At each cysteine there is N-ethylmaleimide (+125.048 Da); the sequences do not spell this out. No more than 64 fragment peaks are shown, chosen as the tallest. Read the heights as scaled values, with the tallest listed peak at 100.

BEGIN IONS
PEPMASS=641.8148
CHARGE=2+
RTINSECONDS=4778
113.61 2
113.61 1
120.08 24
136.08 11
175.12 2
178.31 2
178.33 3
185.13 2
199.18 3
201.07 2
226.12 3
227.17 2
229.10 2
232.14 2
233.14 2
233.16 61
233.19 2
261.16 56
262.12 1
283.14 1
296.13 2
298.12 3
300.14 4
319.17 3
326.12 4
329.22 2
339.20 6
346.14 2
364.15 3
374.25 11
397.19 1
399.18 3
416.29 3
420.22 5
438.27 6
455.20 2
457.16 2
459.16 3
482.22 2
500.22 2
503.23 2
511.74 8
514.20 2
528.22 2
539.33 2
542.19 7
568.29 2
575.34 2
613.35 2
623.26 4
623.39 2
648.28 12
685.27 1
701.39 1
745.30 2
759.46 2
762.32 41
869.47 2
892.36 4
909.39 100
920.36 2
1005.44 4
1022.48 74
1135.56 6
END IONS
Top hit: FLIFNCTSGR
Confidence: 0.99
Mods: only the fixed ones
Molecular formula: C58H87N15O16S
Calculated monoisotopic mass: 1281.6176 Da
Bonds covered: 9 of 9
Order not fixed by the main ion series: none
Ions assigned:
y7	909.39
y8	1022.48
a2	233.16
b2	261.16
y6	762.32
Imm-F	120.08
y5	648.28
b3	374.25
y8^2	511.74
y9	1135.56
y4	420.22
y7-NH3	892.36
y8-NH3	1005.44
y3	319.17
internal-LI-CO	199.18
y6-NH3	745.30
y8-NH3^2	503.23
y1	175.12
internal-LI	227.17
y2	232.14
y7^2	455.20
y9^2	568.29
internal-FN	262.12

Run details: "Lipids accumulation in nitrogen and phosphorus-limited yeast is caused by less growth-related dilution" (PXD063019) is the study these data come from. Species listed for the study: Yarrowia lipolytica and Rhodotorula toruloides. Recorded for this sample: strain: IFO0880; material: cells; method: label-free data-dependent acquisition, Orbitrap Fusion Lumos. The proteins had been digested by trypsin. Tandem mass spectra were obtained by HCD.